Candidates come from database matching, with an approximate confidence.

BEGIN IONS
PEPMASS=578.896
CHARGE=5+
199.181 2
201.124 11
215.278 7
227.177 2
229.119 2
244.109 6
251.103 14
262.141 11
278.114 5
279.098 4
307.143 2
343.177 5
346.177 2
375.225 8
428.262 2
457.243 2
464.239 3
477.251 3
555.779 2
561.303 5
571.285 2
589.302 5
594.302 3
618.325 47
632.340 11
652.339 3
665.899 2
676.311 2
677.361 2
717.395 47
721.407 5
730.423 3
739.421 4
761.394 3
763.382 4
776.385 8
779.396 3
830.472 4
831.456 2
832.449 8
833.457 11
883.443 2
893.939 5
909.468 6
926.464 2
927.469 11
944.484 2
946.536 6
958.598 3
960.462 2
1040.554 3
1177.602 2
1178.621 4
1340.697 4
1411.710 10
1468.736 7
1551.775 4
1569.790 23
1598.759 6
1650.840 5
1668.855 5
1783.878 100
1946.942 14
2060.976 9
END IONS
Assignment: GKAEAHFSLVHYAGTVDYNIVGWLDK
Posterior probability: 95%
PTMs: none; Elemental formula: C134H196N34O38; Calculated monoisotopic mass: 2889.4450 Da; Matched intensity: 73%; Bonds covered: 16 of 25; Precursor neutral mass: 2889.444 Da; Order not shown by the fragments: G1-A5, F7-V10, Y12-A13, D25-K26
Ion assignments: SL internal 201.124, LD internal 229.119, GW internal 244.109, DY-CO internal 251.103, y2 262.141, YN internal 278.114, DY internal 279.098, VGW internal 343.177, y3 375.225, b5 457.243, y4 561.303, b11^2 589.302, b6 594.302, y5 618.325, y11-H2O^2 652.339, y6 717.395, b15-H2O^2 776.385, y7 830.472, b17-H2O^2 883.443, b10 1040.554, b11 1177.602, b13 1411.710, b14 1468.736, b15-H2O 1551.775, b15 1569.790, b16-H2O 1650.840, b16 1668.855, b17 1783.878, b18 1946.942, b19 2060.976

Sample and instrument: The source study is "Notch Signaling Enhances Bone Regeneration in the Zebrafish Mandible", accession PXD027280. The sample under study is from Danio rerio. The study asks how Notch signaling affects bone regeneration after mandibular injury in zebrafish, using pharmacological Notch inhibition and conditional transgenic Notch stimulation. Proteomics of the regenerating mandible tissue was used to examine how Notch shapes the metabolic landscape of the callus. Sample conditions: material: regenerating mandible tissue. The digestion used trypsin. MS instrument: Q Exactive HF. Fragments with a clear isotope pattern were recalculated as singly charged ions.